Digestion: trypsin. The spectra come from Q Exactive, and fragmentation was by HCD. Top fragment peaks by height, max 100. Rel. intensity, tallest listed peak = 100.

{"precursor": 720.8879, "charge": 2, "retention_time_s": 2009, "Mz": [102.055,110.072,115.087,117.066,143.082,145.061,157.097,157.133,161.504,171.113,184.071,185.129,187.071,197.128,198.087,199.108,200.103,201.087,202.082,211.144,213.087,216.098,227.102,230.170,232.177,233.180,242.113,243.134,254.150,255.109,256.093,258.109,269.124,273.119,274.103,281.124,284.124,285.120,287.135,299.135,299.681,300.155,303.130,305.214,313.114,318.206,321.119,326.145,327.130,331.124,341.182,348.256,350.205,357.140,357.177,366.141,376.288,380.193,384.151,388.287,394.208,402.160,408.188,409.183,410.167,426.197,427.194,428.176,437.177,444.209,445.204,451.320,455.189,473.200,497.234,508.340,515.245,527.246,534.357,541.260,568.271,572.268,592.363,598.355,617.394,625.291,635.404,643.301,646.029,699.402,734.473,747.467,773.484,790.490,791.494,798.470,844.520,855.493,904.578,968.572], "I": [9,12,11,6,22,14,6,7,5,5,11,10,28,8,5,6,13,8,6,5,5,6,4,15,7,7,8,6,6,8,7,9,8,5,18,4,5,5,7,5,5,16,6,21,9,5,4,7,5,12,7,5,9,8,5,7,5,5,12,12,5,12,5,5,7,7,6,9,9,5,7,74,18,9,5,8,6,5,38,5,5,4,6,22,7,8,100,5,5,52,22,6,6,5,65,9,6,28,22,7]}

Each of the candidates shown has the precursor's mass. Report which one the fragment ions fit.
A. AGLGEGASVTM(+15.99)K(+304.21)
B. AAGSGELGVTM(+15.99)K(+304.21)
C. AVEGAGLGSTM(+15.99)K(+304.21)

Option B.

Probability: 99%
Annotated peaks: y1 451.320, y2 598.355, y3 699.402, y4 798.470, y5 855.493, y6 968.572, b2 143.082, b3 200.103, b4 287.135, b6 473.200, b8 643.301, y2-64 534.357, y3-64 635.404, y4-64 734.473, y5-64 791.494, y6-64 904.578, b4-18 269.124, b5-18 326.145, b6-18 455.189, b7-18 568.271, b8-18 625.291, a2 115.087, a6 445.204, int GSG-18 184.071, int AGS-18 198.087, int GSG 202.082, int AGS 216.098, int SGE-18 256.093, int AGSG 273.119, int SGE 274.103, int GEL 300.155, int GSGE 331.124, int GELG 357.177, imm(E) 102.055, whole tag 305.214